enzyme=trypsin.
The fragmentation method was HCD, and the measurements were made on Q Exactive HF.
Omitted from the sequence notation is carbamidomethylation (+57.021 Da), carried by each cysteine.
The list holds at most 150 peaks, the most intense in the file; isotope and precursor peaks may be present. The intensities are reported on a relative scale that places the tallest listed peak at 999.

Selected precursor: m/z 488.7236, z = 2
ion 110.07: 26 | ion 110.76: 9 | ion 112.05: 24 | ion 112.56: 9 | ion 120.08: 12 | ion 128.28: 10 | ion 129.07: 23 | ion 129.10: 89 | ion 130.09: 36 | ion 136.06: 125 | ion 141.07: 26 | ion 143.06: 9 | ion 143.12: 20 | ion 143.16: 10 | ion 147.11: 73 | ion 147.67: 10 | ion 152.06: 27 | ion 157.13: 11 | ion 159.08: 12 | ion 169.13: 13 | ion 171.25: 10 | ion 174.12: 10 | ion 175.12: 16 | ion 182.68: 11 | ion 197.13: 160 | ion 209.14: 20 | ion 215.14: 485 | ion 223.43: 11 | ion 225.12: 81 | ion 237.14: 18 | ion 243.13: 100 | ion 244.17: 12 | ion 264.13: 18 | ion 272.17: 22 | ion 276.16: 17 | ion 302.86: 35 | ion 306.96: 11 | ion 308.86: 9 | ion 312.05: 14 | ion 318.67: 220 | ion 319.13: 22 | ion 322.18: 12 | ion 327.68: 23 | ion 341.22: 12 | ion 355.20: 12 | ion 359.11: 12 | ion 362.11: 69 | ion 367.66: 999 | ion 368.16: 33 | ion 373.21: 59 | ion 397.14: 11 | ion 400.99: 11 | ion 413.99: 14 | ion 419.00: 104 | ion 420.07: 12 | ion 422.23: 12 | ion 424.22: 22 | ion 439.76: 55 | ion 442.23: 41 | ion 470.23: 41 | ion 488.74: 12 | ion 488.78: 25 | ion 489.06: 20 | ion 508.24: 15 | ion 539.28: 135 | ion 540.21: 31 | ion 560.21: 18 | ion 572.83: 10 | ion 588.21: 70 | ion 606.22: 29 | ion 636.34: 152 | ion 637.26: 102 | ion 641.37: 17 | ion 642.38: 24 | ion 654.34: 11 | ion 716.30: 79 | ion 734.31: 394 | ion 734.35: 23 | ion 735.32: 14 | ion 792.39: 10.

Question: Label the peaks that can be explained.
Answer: 147.11: y1, 276.16: y2, 373.21: y3, 540.21: y4, 637.26: y5, 319.13: y5^2, 734.31: y6, 367.66: y6^2, 243.13: b2, 129.10: y1-H2O, 130.09: y1-NH3, 355.20: y3-H2O, 442.23: y4-H3PO4, 539.28: y5-H3PO4, 636.34: y6-H3PO4, 716.30: y6-H2O, 318.67: y6-H3PO4^2, 225.12: b2-H2O, 322.18: b3-H2O, 215.14: a2, 362.11: PPS[+79.9663] internal, 588.21: PPS[+79.9663]PE internal, 368.16: y6^2 iso1, 735.32: y6 iso1

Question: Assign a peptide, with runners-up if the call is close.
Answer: ELPPS[+79.9663]PEK
Conf.: confident, 99%

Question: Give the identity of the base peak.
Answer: Peak at m/z 367.66, assigned y6^2: the last 6 residues (PPSPEK), charge 2+.

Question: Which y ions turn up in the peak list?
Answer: y1, y2, y3, y4, y5 and y6.